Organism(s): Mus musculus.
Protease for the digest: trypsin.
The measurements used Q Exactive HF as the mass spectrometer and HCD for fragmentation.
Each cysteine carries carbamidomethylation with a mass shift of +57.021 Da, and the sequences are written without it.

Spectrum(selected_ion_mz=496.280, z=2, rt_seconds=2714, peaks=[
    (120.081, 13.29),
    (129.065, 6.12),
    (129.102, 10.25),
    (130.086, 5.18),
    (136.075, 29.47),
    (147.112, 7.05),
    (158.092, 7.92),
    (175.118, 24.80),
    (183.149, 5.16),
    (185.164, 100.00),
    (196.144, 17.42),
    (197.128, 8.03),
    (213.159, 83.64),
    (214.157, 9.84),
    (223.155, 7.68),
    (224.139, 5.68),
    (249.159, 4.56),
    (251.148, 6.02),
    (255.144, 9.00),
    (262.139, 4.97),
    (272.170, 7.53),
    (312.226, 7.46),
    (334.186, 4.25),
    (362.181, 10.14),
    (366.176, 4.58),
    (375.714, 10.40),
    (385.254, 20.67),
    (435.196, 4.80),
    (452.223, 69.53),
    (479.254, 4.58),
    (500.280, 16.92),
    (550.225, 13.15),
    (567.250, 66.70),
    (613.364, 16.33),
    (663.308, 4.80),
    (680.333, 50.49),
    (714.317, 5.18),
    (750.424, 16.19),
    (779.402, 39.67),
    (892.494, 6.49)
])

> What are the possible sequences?
VLVLN(+0.98)GGYR 99%

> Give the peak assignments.
y1 = 175.118; y4 = 452.223; y5 = 567.250; y6 = 680.333; y7 = 779.402; y8 = 892.494; b2 = 213.159; b3 = 312.226; y1-NH3 = 158.092; y4-NH3 = 435.196; y5-NH3 = 550.225; y6-NH3 = 663.308; a2 = 185.164; imm. Y = 136.075

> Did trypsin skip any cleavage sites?
No missed sites.

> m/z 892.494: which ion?
Identity of m/z 892.494: y8 - the last 8 residues (LVLNGGYR), charge 1+.